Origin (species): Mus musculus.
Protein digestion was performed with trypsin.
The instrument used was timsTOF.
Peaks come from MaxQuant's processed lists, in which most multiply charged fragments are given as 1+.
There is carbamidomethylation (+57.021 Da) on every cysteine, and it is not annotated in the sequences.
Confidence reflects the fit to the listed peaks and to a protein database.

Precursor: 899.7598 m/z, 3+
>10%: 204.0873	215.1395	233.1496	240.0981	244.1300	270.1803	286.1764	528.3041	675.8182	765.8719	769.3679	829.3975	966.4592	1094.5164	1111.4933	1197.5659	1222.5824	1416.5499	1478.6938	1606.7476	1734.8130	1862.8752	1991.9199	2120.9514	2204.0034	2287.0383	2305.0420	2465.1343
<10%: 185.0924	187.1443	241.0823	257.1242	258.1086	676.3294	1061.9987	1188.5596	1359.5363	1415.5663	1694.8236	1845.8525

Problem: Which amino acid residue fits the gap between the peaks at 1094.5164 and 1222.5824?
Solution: Gap 128.0660: glutamine (Q), residue mass 128.0586.

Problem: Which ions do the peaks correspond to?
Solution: 233.1496 [y2 +TL], 829.3975 [b7], 966.4592 [b8 +H], 1094.5164 [b9 +Q], 1222.5824 [b10 +Q], 675.8182 [b11^2+ +Q], 1478.6938 [b12 +Q], 1606.7476 [b13 +Q], 1734.8130 [b14 +Q], 1862.8752 [b15 +Q], 1991.9199 [b16 +E], 2120.9514 [b17 +E], 1111.4933 [b18^2+ +T], 1197.5659 [b20^2+ +TA], 2465.1343 [b21 +A], 215.1395 [y2-H2O], 286.1764 [y3-H2O], 1845.8525 [b15-NH3], 2204.0034 [b18-H2O], 2305.0420 [b19-H2O], 1188.5596 [b20-H2O^2+], 240.0981 [internal EQ-H2O], 244.1300 [internal TAA], 257.1242 [internal QQ], 258.1086 [internal EQ]

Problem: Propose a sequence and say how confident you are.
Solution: RAACEQLHQQQQQQQEETTAATL
Chance of being right: 0.99
Competing matches: none close